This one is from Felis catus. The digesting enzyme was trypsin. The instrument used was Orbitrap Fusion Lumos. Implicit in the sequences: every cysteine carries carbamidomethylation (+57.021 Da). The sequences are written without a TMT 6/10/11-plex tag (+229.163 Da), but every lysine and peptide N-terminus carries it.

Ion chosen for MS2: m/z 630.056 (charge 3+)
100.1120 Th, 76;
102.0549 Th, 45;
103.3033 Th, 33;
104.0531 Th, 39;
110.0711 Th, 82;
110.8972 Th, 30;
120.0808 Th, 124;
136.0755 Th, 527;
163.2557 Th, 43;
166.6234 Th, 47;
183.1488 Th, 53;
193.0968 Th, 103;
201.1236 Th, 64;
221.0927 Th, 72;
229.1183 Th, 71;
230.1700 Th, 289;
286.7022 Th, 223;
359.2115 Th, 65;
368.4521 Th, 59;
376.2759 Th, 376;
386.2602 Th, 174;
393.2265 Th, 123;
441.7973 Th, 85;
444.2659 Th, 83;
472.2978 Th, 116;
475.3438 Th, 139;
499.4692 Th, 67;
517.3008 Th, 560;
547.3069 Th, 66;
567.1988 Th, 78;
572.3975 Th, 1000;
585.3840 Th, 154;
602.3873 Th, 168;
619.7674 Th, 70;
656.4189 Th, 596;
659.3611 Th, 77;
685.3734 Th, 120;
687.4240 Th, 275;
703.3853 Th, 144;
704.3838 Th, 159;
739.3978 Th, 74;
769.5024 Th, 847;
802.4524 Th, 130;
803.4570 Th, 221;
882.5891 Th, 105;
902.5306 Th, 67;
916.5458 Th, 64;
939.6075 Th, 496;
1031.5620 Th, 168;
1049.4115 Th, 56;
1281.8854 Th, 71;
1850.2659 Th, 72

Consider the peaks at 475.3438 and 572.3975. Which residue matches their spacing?
A residue mass of 97.0528, that of proline (P), matches the observed gap of 97.0537.

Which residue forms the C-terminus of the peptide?
Lysine, K.

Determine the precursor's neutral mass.
1887.146 Da, obtained as 3 × (m/z − 1.00728).

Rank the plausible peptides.
1. EILALIGYVDPVK | very strong

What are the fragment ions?
y1 = 376.28, y2 = 475.34, y3 = 572.40, y3++ = 286.70, y4 = 687.42, b1 = 359.21, b2 = 472.30, b3 = 585.38, b4 = 656.42, b5 = 769.50, b6 = 882.59, b7 = 939.61, internal GY-CO = 193.10, internal GY = 221.09, immonium E = 102.05, immonium Y = 136.08, tag ion = 230.17

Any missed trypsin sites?
Missed cleavages: none.

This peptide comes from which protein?
PNPLA domain-containing protein (PNPLA8, A0ABI7X529), residues 425 to 437.

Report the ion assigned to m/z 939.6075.
m/z 939.6075 is due to b7, that is, the first 7 residues (EILALIG), charge 1+.